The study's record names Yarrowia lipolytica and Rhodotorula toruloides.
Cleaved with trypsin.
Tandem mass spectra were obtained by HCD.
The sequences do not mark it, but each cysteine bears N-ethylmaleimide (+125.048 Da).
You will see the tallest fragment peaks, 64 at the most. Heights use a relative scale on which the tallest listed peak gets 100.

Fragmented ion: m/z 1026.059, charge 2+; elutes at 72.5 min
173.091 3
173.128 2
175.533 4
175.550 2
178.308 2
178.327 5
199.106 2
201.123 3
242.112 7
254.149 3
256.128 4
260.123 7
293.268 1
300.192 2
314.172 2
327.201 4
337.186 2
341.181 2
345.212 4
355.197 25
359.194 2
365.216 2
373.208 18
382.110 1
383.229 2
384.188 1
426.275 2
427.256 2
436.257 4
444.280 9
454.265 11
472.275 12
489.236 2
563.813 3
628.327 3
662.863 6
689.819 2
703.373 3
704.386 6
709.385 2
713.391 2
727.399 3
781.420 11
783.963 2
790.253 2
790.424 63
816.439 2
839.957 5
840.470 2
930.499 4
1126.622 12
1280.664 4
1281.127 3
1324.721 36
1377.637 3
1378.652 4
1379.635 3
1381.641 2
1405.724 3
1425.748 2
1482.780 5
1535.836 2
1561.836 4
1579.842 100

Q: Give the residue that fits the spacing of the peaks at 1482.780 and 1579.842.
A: A gap of 97.062 fits proline (P), residue mass 97.053.

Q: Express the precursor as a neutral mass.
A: 2050.103 Da, calculated as (m/z − 1.00728) × 2.

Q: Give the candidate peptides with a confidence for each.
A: TASLVPGTPTPVNITIQADR
How sure: 99%
Other contenders: n/a

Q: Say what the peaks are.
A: 489.236 -> y4 | 703.373 -> y6 | 930.499 -> y8 | 1126.622 -> y10 | 563.813 -> y10²⁺ | 1324.721 -> y12 | 662.863 -> y12²⁺ | 713.391 -> y13²⁺ | 1482.780 -> y14 | 1579.842 -> y15 | 790.424 -> y15²⁺ | 839.957 -> y16²⁺ | 173.091 -> b2 | 260.123 -> b3 | 373.208 -> b4 | 472.275 -> b5 | 727.399 -> b8 | 704.386 -> y13-H2O²⁺ | 1561.836 -> y15-H2O | 781.420 -> y15-H2O²⁺ | 242.112 -> b3-H2O | 355.197 -> b4-H2O | 454.265 -> b5-H2O | 709.385 -> b8-H2O | 345.212 -> a4 | 444.280 -> a5 | 173.128 -> int(SL-CO) | 199.106 -> int(TP) | 201.123 -> int(SL) | 254.149 -> int(VPG) | 256.128 -> int(PGT) | 300.192 -> int(SLV) | 327.201 -> int(VNI)